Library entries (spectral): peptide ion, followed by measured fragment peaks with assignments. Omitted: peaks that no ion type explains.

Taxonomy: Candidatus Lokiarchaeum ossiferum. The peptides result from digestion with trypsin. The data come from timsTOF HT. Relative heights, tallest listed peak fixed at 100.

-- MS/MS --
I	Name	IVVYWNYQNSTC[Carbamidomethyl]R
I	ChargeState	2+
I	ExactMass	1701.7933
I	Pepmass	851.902
m/z (Th) | norm. int. | ion
:--- | :--- | :---
213.162 | 19 | b_2
312.223 | 52 | b_3
447.296 | 33 | a_4
464.191 | 13 | int YWN
475.292 | 17 | b_4
523.231 | 26 | y_4
606.247 | 9 | y_9-17^2+
637.272 | 48 | y_5
661.370 | 33 | b_5
696.293 | 47 | y_10^2+
737.315 | 10 | y_11-17^2+
745.831 | 51 | y_11^2+
758.383 | 30 | b_6-17
765.326 | 72 | y_6
775.416 | 10 | b_6
842.903 | 12 | precursor-18^2+
843.387 | 26 | precursor-17^2+
928.390 | 68 | y_7
938.481 | 10 | b_7
1042.438 | 100 | y_8
1228.515 | 92 | y_9
1391.571 | 69 | y_10
1490.641 | 16 | y_11
1491.647 | 23 | y_11 isotope
Estimated confidence: confident

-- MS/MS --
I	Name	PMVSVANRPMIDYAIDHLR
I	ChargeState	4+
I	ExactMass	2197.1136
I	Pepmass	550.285
m/z (Th) | norm. int. | ion
:--- | :--- | :---
540.289 | 100 | y_4
653.363 | 84 | y_5
656.335 | 43 | b_12^2+
657.354 | 72 | y_17^3+
724.400 | 96 | y_6
892.481 | 47 | y_15^2+
935.968 | 41 | y_16^2+
936.471 | 69 | y_16^2+ isotope
985.492 | 43 | y_8-17
985.515 | 40 | y_17^2+
1083.544 | 43 | b_10
1246.628 | 39 | y_10
1343.665 | 55 | y_11
Estimated confidence: confident